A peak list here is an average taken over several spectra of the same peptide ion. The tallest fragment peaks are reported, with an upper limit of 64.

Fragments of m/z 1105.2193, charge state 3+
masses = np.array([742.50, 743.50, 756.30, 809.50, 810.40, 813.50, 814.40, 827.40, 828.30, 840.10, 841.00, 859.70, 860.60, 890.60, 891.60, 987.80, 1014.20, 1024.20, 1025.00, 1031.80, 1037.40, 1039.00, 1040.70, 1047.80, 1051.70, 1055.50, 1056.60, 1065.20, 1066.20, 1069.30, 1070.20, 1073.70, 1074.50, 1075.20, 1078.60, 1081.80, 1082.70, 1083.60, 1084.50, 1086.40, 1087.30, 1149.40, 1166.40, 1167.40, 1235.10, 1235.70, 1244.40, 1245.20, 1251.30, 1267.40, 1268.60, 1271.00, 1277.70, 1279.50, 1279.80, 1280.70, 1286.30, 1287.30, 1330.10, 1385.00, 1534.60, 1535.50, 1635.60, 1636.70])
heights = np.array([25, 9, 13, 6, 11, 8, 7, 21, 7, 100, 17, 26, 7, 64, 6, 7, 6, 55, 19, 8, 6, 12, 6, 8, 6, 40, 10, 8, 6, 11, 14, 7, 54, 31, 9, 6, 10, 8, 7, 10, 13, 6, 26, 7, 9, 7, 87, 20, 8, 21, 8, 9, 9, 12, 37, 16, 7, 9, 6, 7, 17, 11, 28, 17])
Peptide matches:
#1 NESPTQVAPLETPGLTPPDDALQEAPGPASVSK (90%)
Calculated monoisotopic mass: 3312.6361 Da
Explained intensity: 58%
Order taken from the database: N1-V7, P9-L10, P13-L15, P17-L22, Q23-E24, A25-K33
Peaks accounted for: 840.10 is y17++; 1244.40 is y25++; 890.60 is y18++; 1024.20 is y21++; 1074.50 is y22++; 1279.80 is y26++; 1635.60 is b16; 1166.40 is b11; 1267.40 is b12; 827.40 is b8; 1636.70 is b16 isotope; 1534.60 is b15; 1070.20 is y11; 756.30 is b7; 1535.50 is b15 isotope; 1277.70 is b25-H2O++; 1235.10 is y25-H2O++; 813.50 is y9; 1268.60 is b12 isotope; 1251.30 is b24++; 1167.40 is b11 isotope; 828.30 is b8 isotope; 1149.40 is b11-NH3; 1037.40 is b10

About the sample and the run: The analysed material came from Rattus norvegicus. Which fragmentation method? CID. Fragment tolerance: 0.5 m/z.